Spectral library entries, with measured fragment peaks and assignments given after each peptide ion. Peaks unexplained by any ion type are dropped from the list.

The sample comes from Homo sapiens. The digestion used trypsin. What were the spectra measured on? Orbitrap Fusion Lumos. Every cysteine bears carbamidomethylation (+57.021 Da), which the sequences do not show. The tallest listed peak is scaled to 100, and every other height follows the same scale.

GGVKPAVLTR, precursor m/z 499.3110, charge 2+
peak 169.097 2 "int PA"; peak 175.118 5 "y1"; peak 214.119 2 "b3"; peak 228.170 4 "int VK";
peak 268.165 3 "int PAV"; peak 328.707 3 "y6^2"; peak 381.249 2 "int PAVL"; peak 384.243 2 "y7-17^2";
peak 389.251 2 "y3"; peak 392.756 6 "y7^2"; peak 488.320 2 "y4"; peak 559.357 5 "y5";
peak 639.382 2 "y6-17"; peak 656.408 100 "y6"; peak 784.503 7 "y7"
Posterior probability: 99%

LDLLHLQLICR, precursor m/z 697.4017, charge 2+
peak 175.118 16 "y1"; peak 201.123 7 "a2"; peak 223.155 8 "int LH-28"; peak 229.118 20 "b2";
peak 251.150 23 "int LH"; peak 318.123 8 "y2-17"; peak 335.149 11 "y2"; peak 342.202 34 "b3";
peak 355.233 3 "int LQL"; peak 364.234 10 "int LLH"; peak 448.234 14 "y3"; peak 455.285 3 "b4";
peak 470.263 51 "y7^2"; peak 479.260 6 "int DLLH"; peak 526.806 10 "y8^2"; peak 561.318 20 "y4";
peak 564.350 18 "a5"; peak 583.346 10 "y9^2"; peak 592.344 20 "b5"; peak 632.346 4 "y10-17^2";
peak 640.859 6 "y10^2"; peak 641.361 7 "y10^2 M+1"; peak 677.435 6 "a6"; peak 689.376 56 "y5";
peak 705.425 13 "b6"; peak 802.459 100 "y6"; peak 833.479 7 "b7"; peak 922.489 5 "y7-17";
peak 939.518 87 "y7"; peak 946.564 6 "b8"; peak 1052.603 18 "y8"; peak 1165.691 6 "y9"
Posterior probability: 99%

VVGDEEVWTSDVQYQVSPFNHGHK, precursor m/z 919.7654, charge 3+
peak 171.148 100 "a2"; peak 199.144 25 "b2"; peak 272.126 19 "int VGD"; peak 302.097 24 "int GDE";
peak 302.133 38 "int SDV"; peak 374.119 14 "int DEE"; peak 431.138 28 "int GDEE"; peak 478.253 17 "y4";
peak 629.279 37 "b6"; peak 728.338 16 "b7"; peak 739.364 16 "y6"; peak 836.416 66 "y7";
peak 922.446 14 "y16^2"; peak 923.446 88 "y8"; peak 1015.473 43 "b9"; peak 1022.513 69 "y9";
peak 1120.543 18 "y19-18^2"; peak 1133.550 25 "y10-17"; peak 1150.571 24 "y10"; peak 1280.067 27 "y22^2";
peak 1313.644 44 "y11"; peak 1441.711 22 "y12"; peak 1742.812 22 "y15"
Posterior probability: 99%

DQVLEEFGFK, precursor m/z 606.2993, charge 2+
peak 120.080 16 "Imm-F"; peak 129.102 10 "y1-18"; peak 130.085 4 "y1-17"; peak 147.112 9 "y1";
peak 185.164 7 "int VL-28"; peak 213.160 4 "int VL"; peak 215.139 5 "int LE-28"; peak 216.097 5 "a2";
peak 226.082 7 "b2-18"; peak 227.066 20 "b2-17"; peak 243.133 4 "int LE"; peak 244.093 100 "b2";
peak 277.118 6 "int EF"; peak 294.183 5 "y2"; peak 326.132 4 "b3-17"; peak 343.161 18 "b3";
peak 351.204 14 "y3"; peak 372.176 4 "int LEE"; peak 498.271 15 "y4"; peak 609.313 3 "y5-18";
peak 627.314 18 "y5"; peak 738.347 5 "y6-18"; peak 756.359 42 "y6"; peak 869.444 74 "y7";
peak 968.511 56 "y8"
Posterior probability: 99%